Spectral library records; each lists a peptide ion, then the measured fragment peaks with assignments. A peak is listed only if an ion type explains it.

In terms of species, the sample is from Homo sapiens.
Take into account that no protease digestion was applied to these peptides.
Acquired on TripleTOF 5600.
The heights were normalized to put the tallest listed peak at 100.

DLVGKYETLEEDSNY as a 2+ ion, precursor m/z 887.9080
-----
136.077=79.6 "imm. Y"
229.120=100.0 "b2"
328.176=53.6 "b3"
383.152=48.5 "y3"
403.222=42.7 "b7^2+"
676.353=57.2 "b6"
756.270=40.4 "y6"
805.413=54.6 "b7"
906.484=42.1 "b8"
1001.538=35.9 "b9-H2O"
1019.538=57.7 "b9"
1148.569=67.0 "b10"
-----
Confidence: 99%